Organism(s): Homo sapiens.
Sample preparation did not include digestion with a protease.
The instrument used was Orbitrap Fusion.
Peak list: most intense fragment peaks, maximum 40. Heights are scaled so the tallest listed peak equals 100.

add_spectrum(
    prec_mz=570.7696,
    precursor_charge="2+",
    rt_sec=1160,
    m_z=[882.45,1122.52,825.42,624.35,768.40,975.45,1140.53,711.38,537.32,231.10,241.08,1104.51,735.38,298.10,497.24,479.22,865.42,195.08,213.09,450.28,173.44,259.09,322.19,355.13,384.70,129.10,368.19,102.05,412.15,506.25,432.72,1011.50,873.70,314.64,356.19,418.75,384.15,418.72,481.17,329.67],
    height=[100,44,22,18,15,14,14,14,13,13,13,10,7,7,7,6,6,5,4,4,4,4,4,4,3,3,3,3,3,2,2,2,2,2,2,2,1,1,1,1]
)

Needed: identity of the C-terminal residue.
F, that is, phenylalanine.

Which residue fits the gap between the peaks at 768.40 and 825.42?
That is a gap of 57.02, so it matches glycine (G) (residue mass 57.02).

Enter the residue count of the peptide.
Residues: 11.

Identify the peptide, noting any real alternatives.
EEGGGSSSKRF - 99%

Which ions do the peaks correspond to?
[(322.19, "y2"), (450.28, "y3"), (537.32, "y4"), (624.35, "y5"), (711.38, "y6"), (356.19, "y6++"), (768.40, "y7"), (384.70, "y7++"), (825.42, "y8"), (882.45, "y9"), (506.25, "y10++"), (259.09, "b2"), (975.45, "b10"), (865.42, "y9-NH3"), (432.72, "y9-H2O++"), (497.24, "y10-H2O++"), (241.08, "b2-H2O"), (298.10, "b3-H2O"), (355.13, "b4-H2O"), (412.15, "b5-H2O"), (479.22, "b10-H2O++"), (102.05, "a1"), (231.10, "a2"), (1140.53, "prec")]

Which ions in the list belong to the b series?
b2 and b10.

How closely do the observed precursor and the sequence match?
The expected m/z is 570.7676, making the error +3.4 ppm.

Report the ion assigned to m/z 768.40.
At m/z 768.40 the ion is y7, which denotes the last 7 residues (GSSSKRF), charge 1+.

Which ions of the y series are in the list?
y2, y3, y4, y5, y6, y7, y8, y9 and y10.